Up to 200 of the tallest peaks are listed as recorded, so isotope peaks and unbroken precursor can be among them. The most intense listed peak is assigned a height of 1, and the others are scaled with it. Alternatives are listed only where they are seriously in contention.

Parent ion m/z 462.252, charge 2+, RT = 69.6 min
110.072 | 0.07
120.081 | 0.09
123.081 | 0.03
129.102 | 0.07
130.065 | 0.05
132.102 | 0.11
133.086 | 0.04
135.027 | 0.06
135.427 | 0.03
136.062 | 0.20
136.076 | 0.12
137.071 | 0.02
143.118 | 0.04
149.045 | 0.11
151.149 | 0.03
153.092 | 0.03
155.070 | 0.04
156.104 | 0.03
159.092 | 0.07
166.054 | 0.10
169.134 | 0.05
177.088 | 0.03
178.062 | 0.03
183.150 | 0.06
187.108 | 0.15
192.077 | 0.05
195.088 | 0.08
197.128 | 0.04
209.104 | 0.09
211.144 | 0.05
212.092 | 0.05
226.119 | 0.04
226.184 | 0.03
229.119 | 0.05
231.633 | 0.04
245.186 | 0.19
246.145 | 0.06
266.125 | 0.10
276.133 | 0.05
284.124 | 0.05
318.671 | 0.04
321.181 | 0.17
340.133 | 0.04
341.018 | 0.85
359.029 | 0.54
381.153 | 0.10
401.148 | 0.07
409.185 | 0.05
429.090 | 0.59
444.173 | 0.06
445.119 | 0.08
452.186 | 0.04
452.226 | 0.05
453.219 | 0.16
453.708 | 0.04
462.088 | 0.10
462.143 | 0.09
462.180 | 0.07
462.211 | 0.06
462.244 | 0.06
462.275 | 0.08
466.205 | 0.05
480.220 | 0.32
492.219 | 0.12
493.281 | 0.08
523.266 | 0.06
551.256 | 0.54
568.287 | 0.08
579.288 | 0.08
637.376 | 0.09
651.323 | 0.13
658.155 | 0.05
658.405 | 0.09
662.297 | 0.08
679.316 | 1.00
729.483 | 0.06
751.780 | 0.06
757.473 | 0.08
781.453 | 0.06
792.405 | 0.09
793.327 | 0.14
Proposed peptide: GHADVAQLL [high]
Calculated monoisotopic mass: 922.4872 Da | Protein's organism: Homo sapiens | Observed mass: 922.489 Da | Order not fixed by the main ion series: G1-H2
Fragment annotation: 132.10 = y1; 245.19 = y2; 195.09 = b2; 266.13 = b3; 381.15 = b4; 480.22 = b5; 551.26 = b6; 276.13 = b6²⁺; 679.32 = b7; 792.41 = b8; 452.23 = a5; 523.27 = a6; 651.32 = a7; 110.07 = immonium H

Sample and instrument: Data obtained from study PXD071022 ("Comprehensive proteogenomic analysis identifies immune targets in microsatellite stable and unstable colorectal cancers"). Taxon: Homo sapiens. Sample conditions: material: primary tumor tissue (colon); clinical group: colorectal adenocarcinoma; extract: HLA class I peptides (W6/32 immunoprecipitation). No protease digestion was performed before the peptides were measured. MS/MS acquired on Orbitrap Ascend.